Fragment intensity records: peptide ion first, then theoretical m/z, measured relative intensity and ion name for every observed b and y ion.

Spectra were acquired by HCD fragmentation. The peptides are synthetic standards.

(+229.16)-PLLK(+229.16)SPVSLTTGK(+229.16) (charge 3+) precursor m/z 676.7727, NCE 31
376.2757|75.0 (y1)
433.2972|41.0 (y2)
440.3070|13.0 (b2)
455.8281|40.0 (b4 2+)
499.3441|69.0 (b5 2+)
534.3448|44.0 (y3)
553.3911|12.0 (b3)
597.4047|100.0 (b7 2+)
635.3926|90.0 (y4)
640.9208|64.0 (b8 2+)
697.4628|64.0 (b9 2+)
738.4635|29.0 (y10 2+)
747.9866|60.0 (b10 2+)
748.4766|54.0 (y5)
795.0056|36.0 (y11 2+)
798.5104|23.0 (b11 2+)
835.5087|79.0 (y6)
851.5476|13.0 (y12 2+)
934.5771|13.0 (y7)
1031.6299|38.0 (y8)
1118.6619|23.0 (y9)

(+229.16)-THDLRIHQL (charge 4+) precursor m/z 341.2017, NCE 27
132.1019|34.8 (y1)
234.6420|54.3 (b2 2+)
260.1605|2.2 (y2)
284.8345|12.0 (b5 3+)
292.1555|82.6 (b3 2+)
322.5292|3.3 (b6 3+)
331.2179|38.0 (b1)
333.7059|19.6 (y5 2+)
348.6975|4.3 (b4 2+)
368.2155|56.5 (b7 3+)
390.2480|7.6 (y6 2+)
397.2194|4.3 (y3)
410.9017|13.0 (b8 3+)
426.7481|100.0 (b5 2+)
447.7614|5.4 (y7 2+)
468.2768|13.0 (b2)
483.2901|28.3 (b6 2+)
551.8196|95.7 (b7 2+)
583.3038|79.3 (b3)
666.4045|1.1 (y5)
696.3878|2.2 (b4)

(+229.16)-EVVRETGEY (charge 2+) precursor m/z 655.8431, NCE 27
182.0812|18.0 (y1)
311.1237|3.0 (y2)
357.2290|13.0 (b4 2+)
359.2128|24.0 (b1)
368.1452|3.0 (y3)
421.7503|14.0 (b5 2+)
458.2812|18.0 (b2)
469.1929|3.0 (y4)
472.2741|8.0 (b6 2+)
500.7849|8.0 (b7 2+)
557.3496|20.0 (b3)
565.3062|100.0 (b8 2+)
754.3366|4.0 (y6)
952.4734|19.0 (y8)
1129.6051|3.0 (b8)

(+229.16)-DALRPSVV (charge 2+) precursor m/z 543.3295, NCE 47
118.0863|6.0 (y1)
217.1547|12.0 (y2)
304.1867|2.0 (y3)
343.2133|20.0 (b4 2+)
345.1971|57.0 (b1)
371.2345|1.0 (y7 2+)
391.7397|6.0 (b5 2+)
401.2395|21.0 (y4)
416.2343|100.0 (b2)
435.2558|6.0 (b6 2+)
484.7899|2.0 (b7 2+)
529.3184|49.0 (b3)
557.3406|4.0 (y5)
741.4617|29.0 (y7)

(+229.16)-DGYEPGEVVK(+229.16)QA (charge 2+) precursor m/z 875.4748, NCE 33
218.1135|1.0 (y2)
345.1971|56.0 (b1)
402.2186|32.0 (b2)
528.8162|1.0 (y8 2+)
565.2819|54.0 (b3)
575.3714|51.0 (y3)
674.4398|28.0 (y4)
694.3245|100.0 (b4)
766.9217|27.0 (b10 2+)
773.5082|13.0 (y5)
791.3773|5.0 (b5)
830.9510|13.0 (b11 2+)
848.3987|6.0 (b6)
902.5508|6.0 (y6)
959.5723|5.0 (y7)
977.4413|29.0 (b7)
1056.6251|50.0 (y8)
1076.5098|16.0 (b8)
1175.5781|11.0 (b9)
1185.6677|5.0 (y9)
1348.7310|2.0 (y10)
1405.7524|6.0 (y11)